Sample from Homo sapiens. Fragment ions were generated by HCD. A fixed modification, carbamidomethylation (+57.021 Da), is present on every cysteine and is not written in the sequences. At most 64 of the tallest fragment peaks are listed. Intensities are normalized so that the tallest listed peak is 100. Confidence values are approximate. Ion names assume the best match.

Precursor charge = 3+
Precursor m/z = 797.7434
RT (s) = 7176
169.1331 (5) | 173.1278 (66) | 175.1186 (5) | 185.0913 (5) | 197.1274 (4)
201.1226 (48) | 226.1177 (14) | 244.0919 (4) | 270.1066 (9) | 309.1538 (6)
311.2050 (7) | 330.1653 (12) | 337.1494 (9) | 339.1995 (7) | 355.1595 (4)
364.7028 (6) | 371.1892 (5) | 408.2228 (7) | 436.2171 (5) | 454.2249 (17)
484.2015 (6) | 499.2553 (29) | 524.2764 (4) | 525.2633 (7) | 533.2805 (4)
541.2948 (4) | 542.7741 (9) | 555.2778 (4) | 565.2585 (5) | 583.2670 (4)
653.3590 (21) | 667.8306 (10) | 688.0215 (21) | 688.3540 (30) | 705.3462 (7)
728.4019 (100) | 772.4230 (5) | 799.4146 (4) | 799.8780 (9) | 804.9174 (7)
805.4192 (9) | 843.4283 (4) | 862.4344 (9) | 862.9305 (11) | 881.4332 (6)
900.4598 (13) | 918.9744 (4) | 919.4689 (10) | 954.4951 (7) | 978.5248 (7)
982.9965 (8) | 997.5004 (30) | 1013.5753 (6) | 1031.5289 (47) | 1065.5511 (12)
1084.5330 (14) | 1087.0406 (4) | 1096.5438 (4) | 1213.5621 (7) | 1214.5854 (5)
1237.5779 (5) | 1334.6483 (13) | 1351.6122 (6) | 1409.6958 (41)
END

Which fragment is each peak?
- y1, 175.1186
- y6, 728.4019
- y6^2, 364.7028
- y7, 843.4283
- y8, 900.4598
- y9, 997.5004
- y9^2, 499.2553
- y10, 1084.5330
- y10^2, 542.7741
- y11, 1213.5621
- y13, 1409.6958
- y13^2, 705.3462
- y15^2, 804.9174
- y16^2, 862.4344
- y17^2, 918.9744
- y18^2, 954.4951
- y19^2, 982.9965
- y20^2, 1031.5289
- y20^3, 688.0215
- b2, 201.1226
- b3, 330.1653
- b6, 555.2778
- y21-H2O^2, 1087.0406
- a2, 173.1278
- int(PV-CO), 169.1331
- int(SP), 185.0913
- int(PV), 197.1274
- int(PGA), 226.1177
- int(PGD), 270.1066
- int(PGAL), 339.1995
- int(EPGA), 355.1595
- int(ALDA), 371.1892
- int(PGALD), 454.2249
- int(PGALDA), 525.2633
- y20^3+i, 688.3540
- y15^2+i, 805.4192
- y16^2+i, 862.9305

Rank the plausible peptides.
1. SLEPGALDAKPVESPGDPNQLTR 0.99